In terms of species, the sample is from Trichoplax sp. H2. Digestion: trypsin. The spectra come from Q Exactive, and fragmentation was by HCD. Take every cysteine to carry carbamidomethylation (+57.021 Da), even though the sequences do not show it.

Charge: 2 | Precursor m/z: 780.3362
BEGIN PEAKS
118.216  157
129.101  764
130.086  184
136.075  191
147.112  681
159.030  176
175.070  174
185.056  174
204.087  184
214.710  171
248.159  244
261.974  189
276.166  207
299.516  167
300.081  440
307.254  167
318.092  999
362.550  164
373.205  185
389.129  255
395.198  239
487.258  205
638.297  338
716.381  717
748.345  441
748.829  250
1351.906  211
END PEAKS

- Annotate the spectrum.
  129.101 (y1-H2O), 130.086 (y1-NH3), 147.112 (y1), 175.070 (a2), 185.056 (b2-H2O), 248.159 (y2), 300.081 (b3-H2O), 318.092 (b3), 389.129 (b4), 395.198 (y3), 638.297 (y5)

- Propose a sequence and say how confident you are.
  DSDAEEFKGWM[Oxidation]TK
Estimated confidence: secure, 99%
Close rivals: none in contention

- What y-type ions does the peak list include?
  y1, y2, y3 and y5.

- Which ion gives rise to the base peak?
  The identity of the m/z 318.092 peak is b3: the first 3 residues (DSD), charge 1+.

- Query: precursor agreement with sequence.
  Calculation gives m/z 780.3378, hence an error of -2.0 ppm.

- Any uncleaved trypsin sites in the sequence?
  Missed cleavages: 1; C-terminal to K8.